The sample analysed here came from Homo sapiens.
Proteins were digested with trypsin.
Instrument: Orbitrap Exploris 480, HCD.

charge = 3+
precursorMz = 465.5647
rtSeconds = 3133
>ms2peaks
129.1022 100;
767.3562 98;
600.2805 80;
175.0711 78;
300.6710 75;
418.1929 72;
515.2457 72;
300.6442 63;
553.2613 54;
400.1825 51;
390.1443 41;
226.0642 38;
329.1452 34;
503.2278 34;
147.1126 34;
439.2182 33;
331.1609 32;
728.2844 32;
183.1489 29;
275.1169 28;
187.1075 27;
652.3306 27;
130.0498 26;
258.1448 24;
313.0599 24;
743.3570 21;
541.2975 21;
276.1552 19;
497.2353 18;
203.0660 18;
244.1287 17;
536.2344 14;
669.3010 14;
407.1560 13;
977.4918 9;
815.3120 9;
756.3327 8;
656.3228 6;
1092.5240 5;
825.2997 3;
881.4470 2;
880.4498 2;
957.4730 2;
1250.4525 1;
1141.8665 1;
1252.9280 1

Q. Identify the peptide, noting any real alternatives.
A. SSKDPIDVNYEK
Confidence in the match: secure, 99%
Not ruled out: none found

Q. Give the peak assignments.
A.
| m/z | ion |
|---|---|
| 129.1022 | y1-H2O |
| 767.3562 | y6 |
| 175.0711 | b2 |
| 418.1929 | b4 |
| 515.2457 | b5 |
| 553.2613 | y4 |
| 400.1825 | b4-H2O |
| 329.1452 | internal DVN |
| 147.1126 | y1 |
| 439.2182 | y3 |
| 331.1609 | internal SKD |
| 652.3306 | y5 |
| 258.1448 | y2-H2O |
| 743.3570 | b7 |
| 276.1552 | y2 |
| 497.2353 | b5-H2O |
| 244.1287 | internal KD |
| 536.2344 | y4-NH3 |
| 407.1560 | internal NYE |
| 977.4918 | y8 |
| 1092.5240 | y9 |

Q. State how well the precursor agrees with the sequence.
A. Calculated m/z: 465.5648; error: -0.2 ppm.

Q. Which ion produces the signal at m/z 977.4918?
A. That's y8 at m/z 977.4918, in other words the last 8 residues (PIDVNYEK), charge 1+.